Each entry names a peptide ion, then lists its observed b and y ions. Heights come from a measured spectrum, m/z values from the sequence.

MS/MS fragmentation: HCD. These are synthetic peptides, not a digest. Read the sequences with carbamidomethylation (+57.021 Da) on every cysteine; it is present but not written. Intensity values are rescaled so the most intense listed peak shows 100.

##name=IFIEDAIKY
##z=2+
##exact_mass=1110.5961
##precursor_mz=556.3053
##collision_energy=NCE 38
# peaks
182.081 [8] [y(1)]
261.160 [76] [b(2)]
310.176 [100] [y(2)]
374.244 [3] [b(3)]
423.260 [15] [y(3)]
494.297 [10] [y(4)]
503.286 [2] [b(4)]
609.324 [15] [y(5)]
618.313 [1] [b(5)]
689.350 [5] [b(6)]
738.367 [27] [y(6)]
851.451 [34] [y(7)]
998.519 [17] [y(8)]

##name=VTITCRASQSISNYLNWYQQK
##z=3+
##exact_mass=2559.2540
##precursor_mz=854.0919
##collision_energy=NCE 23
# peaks
147.113 [20] [y(1)]
201.123 [30] [b(2)]
275.171 [20] [y(2)]
403.230 [20] [y(3)]
552.777 [30] [b(10)^2]
566.293 [40] [y(4)]
652.835 [20] [b(12)^2]
752.373 [40] [y(5)]
791.388 [80] [b(14)^2]
866.416 [100] [y(6)]
889.456 [20] [b(8)]
904.952 [10] [b(16)^2]
979.500 [80] [y(7)]
997.991 [20] [b(17)^2]
1017.515 [30] [b(9)]
1104.547 [20] [b(10)]
1124.034 [10] [y(18)^2]
1142.563 [30] [y(8)]
1143.552 [10] [b(19)^2]
1180.576 [30] [y(19)^2]
1217.631 [30] [b(11)]
1256.606 [20] [y(9)]
1343.638 [60] [y(10)]

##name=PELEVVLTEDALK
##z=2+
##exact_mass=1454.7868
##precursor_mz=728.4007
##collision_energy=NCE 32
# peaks
147.113 [11] [y(1)]
227.103 [100] [b(2)]
260.197 [8] [y(2)]
331.234 [13] [y(3)]
340.187 [43] [b(3)]
446.261 [14] [y(4)]
469.229 [46] [b(4)]
568.298 [22] [b(5)]
575.304 [11] [y(5)]
667.366 [13] [b(6)]
676.351 [32] [y(6)]
780.450 [3] [b(7)]
789.435 [47] [y(7)]
888.504 [60] [y(8)]
987.572 [41] [y(9)]
1116.615 [33] [y(10)]
1229.699 [45] [y(11)]
1358.741 [13] [y(12)]

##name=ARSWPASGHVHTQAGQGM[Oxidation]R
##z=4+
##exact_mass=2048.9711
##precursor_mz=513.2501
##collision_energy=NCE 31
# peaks
175.119 [5] [y(1)]
228.146 [3] [b(2)]
251.132 [10] [b(4)^2]
282.632 [2] [y(5)^2]
299.658 [24] [b(5)^2]
315.178 [18] [b(3)]
335.177 [8] [b(6)^2]
378.693 [4] [b(7)^2]
379.176 [17] [y(3)]
396.200 [3] [b(11)^3]
413.200 [2] [y(11)^3]
429.883 [7] [b(12)^3]
432.207 [2] [y(12)^3]
432.703 [2] [y(8)^2]
461.218 [5] [y(13)^3]
472.569 [13] [b(13)^3]
475.733 [13] [b(9)^2]
496.248 [10] [b(14)^3]
501.257 [100] [b(4)]
507.234 [9] [y(4)]
515.255 [4] [b(15)^3]
517.248 [5] [y(15)^3]
525.267 [5] [b(10)^2]
550.767 [3] [y(10)^2]
564.256 [24] [y(5)]
593.797 [16] [b(11)^2]
619.296 [10] [y(11)^2]
635.293 [42] [y(6)]
644.321 [9] [b(12)^2]
647.807 [12] [y(12)^2]
660.319 [7] [y(18)^3]
669.347 [16] [b(6)]
691.323 [37] [y(13)^2]
708.350 [6] [b(13)^2]
726.842 [17] [y(14)^2]
743.869 [5] [b(14)^2]
756.379 [4] [b(7)]
763.352 [6] [y(7)]
772.379 [6] [b(15)^2]
775.368 [5] [y(15)^2]
813.400 [8] [b(8)]
864.399 [8] [y(8)]
950.459 [3] [b(9)]
1001.458 [10] [y(9)]
1049.528 [8] [b(10)]
1100.527 [2] [y(10)]